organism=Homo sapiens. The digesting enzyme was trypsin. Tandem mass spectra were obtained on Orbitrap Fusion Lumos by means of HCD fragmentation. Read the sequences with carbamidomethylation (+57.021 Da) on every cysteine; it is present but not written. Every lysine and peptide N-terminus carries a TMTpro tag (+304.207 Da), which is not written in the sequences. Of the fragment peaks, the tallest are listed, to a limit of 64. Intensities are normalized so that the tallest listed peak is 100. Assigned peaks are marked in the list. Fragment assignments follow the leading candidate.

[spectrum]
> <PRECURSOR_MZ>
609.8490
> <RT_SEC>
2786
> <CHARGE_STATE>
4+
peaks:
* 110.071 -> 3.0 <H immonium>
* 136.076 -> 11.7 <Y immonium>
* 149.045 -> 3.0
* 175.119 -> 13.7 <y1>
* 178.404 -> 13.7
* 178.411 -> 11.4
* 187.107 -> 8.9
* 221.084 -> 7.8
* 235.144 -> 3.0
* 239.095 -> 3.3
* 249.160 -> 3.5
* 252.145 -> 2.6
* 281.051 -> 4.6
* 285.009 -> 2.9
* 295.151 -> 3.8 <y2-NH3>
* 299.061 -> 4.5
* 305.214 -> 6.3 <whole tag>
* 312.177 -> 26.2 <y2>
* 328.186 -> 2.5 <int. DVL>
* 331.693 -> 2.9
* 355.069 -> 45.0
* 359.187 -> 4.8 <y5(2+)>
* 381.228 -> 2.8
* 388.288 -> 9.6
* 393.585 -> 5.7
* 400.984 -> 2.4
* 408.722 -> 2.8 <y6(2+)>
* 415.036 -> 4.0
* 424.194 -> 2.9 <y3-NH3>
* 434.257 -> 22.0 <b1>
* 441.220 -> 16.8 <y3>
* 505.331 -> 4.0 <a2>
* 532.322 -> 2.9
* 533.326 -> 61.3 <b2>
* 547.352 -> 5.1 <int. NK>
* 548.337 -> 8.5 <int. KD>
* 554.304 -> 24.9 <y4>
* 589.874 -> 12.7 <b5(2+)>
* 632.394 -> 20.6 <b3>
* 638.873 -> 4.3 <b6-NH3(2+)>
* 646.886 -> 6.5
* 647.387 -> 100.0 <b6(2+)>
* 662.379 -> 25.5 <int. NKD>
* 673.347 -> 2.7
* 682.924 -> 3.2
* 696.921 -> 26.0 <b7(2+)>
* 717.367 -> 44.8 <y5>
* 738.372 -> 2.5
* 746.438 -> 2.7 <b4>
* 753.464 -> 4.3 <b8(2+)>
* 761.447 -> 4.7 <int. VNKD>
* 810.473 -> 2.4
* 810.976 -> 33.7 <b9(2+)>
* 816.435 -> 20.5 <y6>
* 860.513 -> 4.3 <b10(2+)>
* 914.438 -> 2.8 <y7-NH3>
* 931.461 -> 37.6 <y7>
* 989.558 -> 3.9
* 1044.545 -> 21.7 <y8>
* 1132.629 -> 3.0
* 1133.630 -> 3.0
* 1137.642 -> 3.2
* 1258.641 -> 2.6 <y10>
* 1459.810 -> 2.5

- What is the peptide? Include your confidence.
  EVVNKDVLDVYIEHR
ID confidence: very high
Other contenders: nothing close

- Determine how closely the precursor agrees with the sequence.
  The m/z should be 609.8490 in theory, so the error is 0.0 ppm.

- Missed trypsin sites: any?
  The chain stayed uncut after K5, which makes 1.

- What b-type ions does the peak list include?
  b1, b2, b3, b4, b5, b6, b7, b8, b9 and b10.

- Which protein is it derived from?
  DNA replication licensing factor MCM7 (MCM7, P33993), residues 92 to 106.